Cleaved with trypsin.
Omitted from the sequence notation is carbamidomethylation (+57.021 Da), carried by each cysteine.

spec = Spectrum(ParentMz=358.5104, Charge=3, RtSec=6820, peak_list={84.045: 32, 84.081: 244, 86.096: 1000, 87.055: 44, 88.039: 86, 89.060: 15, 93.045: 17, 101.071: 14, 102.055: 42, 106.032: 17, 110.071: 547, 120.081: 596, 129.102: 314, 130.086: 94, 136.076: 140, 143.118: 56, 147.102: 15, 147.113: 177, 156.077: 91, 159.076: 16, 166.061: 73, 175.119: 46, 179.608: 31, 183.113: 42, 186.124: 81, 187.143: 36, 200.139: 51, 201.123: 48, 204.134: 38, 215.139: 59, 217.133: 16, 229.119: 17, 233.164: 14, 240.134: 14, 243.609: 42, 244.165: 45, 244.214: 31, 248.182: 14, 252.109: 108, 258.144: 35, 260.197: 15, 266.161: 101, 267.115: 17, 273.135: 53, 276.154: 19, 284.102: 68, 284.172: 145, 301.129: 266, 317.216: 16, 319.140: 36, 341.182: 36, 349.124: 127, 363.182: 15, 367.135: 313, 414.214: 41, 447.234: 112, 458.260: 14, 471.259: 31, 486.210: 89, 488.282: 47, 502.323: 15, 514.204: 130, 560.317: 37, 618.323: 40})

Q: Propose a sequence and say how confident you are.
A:
1. HNDFLYHK | 0.99

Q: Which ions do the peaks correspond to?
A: imm(K-17) at 84.081, imm(L/I) at 86.096, imm(N) at 87.055, imm(D) at 88.039, imm(H) at 110.071, imm(F) at 120.081, y1-18 at 129.102, y1-17 at 130.086, imm(Y) at 136.076, y1 at 147.113, b2 at 252.109, y2-18 at 266.161, internal YH-28 at 273.135, y2 at 284.172, internal YH at 301.129, b3-18 at 349.124, b3 at 367.135, internal LYH at 414.214, y3 at 447.234, a4 at 486.210, b4 at 514.204, y4 at 560.317

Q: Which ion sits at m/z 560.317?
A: m/z 560.317 = y4; the last 4 residues (LYHK), charge 1+.